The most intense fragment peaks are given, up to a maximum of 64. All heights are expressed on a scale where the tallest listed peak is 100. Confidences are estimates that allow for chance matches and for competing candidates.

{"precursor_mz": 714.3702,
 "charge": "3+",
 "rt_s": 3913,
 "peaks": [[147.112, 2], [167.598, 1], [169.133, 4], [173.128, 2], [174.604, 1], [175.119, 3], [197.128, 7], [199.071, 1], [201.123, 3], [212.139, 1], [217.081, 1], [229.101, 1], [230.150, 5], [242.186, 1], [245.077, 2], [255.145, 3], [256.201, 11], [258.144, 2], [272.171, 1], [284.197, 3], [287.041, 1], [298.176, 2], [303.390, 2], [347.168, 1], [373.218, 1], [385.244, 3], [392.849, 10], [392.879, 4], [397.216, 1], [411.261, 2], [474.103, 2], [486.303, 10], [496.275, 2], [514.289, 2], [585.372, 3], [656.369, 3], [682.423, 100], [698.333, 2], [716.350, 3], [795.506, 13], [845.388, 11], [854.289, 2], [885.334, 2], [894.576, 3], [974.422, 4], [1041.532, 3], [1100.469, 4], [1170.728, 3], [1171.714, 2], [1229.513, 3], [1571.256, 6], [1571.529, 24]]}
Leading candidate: [Carbamidomethyl]-LLTESDEEGSEVIPVITPR - 0.75
Peak annotations: 175.119 = y1; 272.171 = y2; 373.218 = y3; 486.303 = y4; 585.372 = y5; 682.423 = y6; 795.506 = y7; 894.576 = y8; 284.197 = b2; 385.244 = b3; 514.289 = b4; 716.350 = b6; 845.388 = b7; 974.422 = b8; 255.145 = y2-NH3; 496.275 = b4-H2O; 698.333 = b6-H2O; 1100.469 = b10-H2O; 1229.513 = b11-H2O; 256.201 = a2; 169.133 = int. PV-CO; 197.128 = int. PV; 199.071 = int. ES-H2O; 217.081 = int. ES; 245.077 = int. DE; 411.261 = int. PVIT

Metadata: The sample was obtained from Schistosoma mansoni. Experimental condition: material: esophageal fragment of adult worm; time: adult, 45 days after mouse infection. The digesting enzyme was trypsin. Instrument | Q Exactive HF.